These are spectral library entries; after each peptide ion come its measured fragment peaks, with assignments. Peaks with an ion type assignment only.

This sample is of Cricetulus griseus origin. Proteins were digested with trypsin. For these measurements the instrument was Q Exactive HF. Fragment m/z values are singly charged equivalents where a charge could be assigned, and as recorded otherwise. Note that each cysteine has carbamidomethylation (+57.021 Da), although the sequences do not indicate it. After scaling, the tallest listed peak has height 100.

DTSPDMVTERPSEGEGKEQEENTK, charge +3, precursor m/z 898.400
185.092;10.8 internal-SP
189.086;19.7 a2
199.071;48.6 b2-H2O
213.087;34.0 internal-PD
217.081;11.4 b2
240.097;9.4 internal-EQ-H2O
248.159;7.8 y2
258.110;8.5 internal-EQ
282.107;8.1 internal-SPD-H2O
286.103;32.5 b3-H2O
300.118;14.9 internal-SPD
344.127;21.3 internal-PDM
362.203;13.9 y3
491.245;13.7 y4
620.289;9.9 y5
731.325;9.8 y6-NH3
748.344;14.9 y6
877.387;17.3 y7
923.923;10.0 y16 2+
1014.962;8.8 y18-H2O 2+
1062.505;22.2 y9
1147.020;27.5 y20 2+
1195.547;59.9 y21 2+
1248.572;19.9 y11
1561.698;8.8 y14
1700.751;8.9 y15-NH3
1717.786;20.0 y15
1929.861;38.0 y17-H2O
1947.884;100.0 y17
2029.936;18.4 y18-NH3
2046.954;73.5 y18
2159.978;26.4 y19-H2O
2177.992;96.9 y19
2274.996;19.8 y20-H2O
2293.011;37.7 y20
2373.048;31.3 y21-NH3
2390.068;74.2 y21
2459.082;18.5 y22-H2O
2477.098;53.3 y22
Est. probability: 0.99

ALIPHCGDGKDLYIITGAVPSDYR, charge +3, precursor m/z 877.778
157.134;15.3 a2
175.119;8.1 y1
185.128;24.9 b2
215.139;7.5 internal-IT
235.119;12.7 internal-PH
249.159;8.9 internal-LY-CO
277.154;9.4 internal-LY
298.212;7.5 b3
338.182;86.1 y2
392.180;6.3 internal-DLY
567.196;11.1 internal-PHCGD
620.267;9.7 y5-NH3
637.295;61.5 y5
749.369;4.5 b7
807.400;18.8 y7
965.469;100.0 y9
1049.526;6.4 b10
1078.553;61.2 y10
1164.550;9.1 b11
1191.637;22.8 y11
1277.629;7.5 b12
1354.704;6.8 y12
1412.703;4.9 a13
1440.697;17.2 b13
1525.786;7.2 a14
1553.776;10.4 b14
2334.110;8.1 y21
Est. probability: 0.99

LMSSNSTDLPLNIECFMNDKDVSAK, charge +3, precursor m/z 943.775
147.113;5.7 y1
183.149;4.9 internal-LP-CO
201.123;5.1 y2-NH3
202.083;5.1 internal-SN
211.144;6.2 internal-LP
217.137;34.8 a2
218.148;5.5 y2
228.135;4.5 internal-LN
245.132;17.3 b2
304.113;4.9 internal-STD
305.182;18.0 y3
325.187;16.4 internal-PLN
332.163;6.5 b3
404.251;14.2 y4
438.271;7.7 internal-LPLN
519.281;7.6 y5
647.375;13.2 y6
762.398;6.1 y7
835.883;6.3 y14 2+
876.444;14.1 y8
1007.485;15.5 y9
1105.534;4.6 y19 2+
1154.558;14.1 y10
1314.586;23.8 y11
1443.624;34.6 y12
1556.702;17.2 y13
1670.748;6.3 y14
1671.740;12.2 y14 iso1
1863.861;21.1 y16-NH3
1880.890;100.0 y16
1993.970;27.2 y17
2297.083;8.8 y20
Est. probability: 0.99

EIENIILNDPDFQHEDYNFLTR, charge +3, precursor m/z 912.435
175.119;4.9 y1
199.181;4.2 internal-II-CO
200.139;7.2 internal-NI-CO
213.087;6.1 internal-DP
215.139;17.7 a2
225.123;8.3 b2-H2O
226.082;8.2 internal-EN-H2O
227.175;3.6 internal-II
228.134;6.9 internal-NI
243.134;6.3 b2
244.093;14.7 internal-EN
341.218;4.0 internal-NII
354.163;11.7 b3-H2O
357.175;9.4 internal-IEN
360.155;4.0 internal-PDF
389.250;3.8 y3
468.213;6.4 b4-H2O
469.193;5.9 b4-NH3
486.217;7.0 b4
488.214;6.2 internal-PDFQ
581.289;14.9 b5-H2O
599.301;8.7 b5
625.274;4.3 internal-PDFQH
650.362;4.6 y5
813.427;22.5 y6
928.451;15.3 y7
1057.495;23.3 y8
1194.554;50.0 y9
1305.594;11.1 y10-NH3
1322.617;9.6 y10
1469.679;22.2 y11
1663.741;18.4 y13-H2O
1681.760;100.0 y13
1796.785;6.5 y14
1910.834;8.7 y15
2023.914;15.1 y16
2119.970;3.6 y17-NH3
2136.994;12.3 y17
Est. probability: 0.99

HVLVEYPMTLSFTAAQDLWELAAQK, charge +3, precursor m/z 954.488
147.112;32.1 y1
209.140;19.1 a2
237.134;17.6 b2
258.144;13.9 y2-NH3
275.169;16.4 y2
315.129;15.5 internal-AQD
346.208;27.1 y3
417.245;40.2 y4
441.269;75.2 internal-VLVE
530.328;19.3 y5
578.333;20.6 b5
713.399;14.2 a6
741.393;100.0 b6
845.453;31.6 y7
969.485;14.7 b8
1052.532;15.2 b9-H2O
1272.641;12.6 y11
Est. probability: 0.99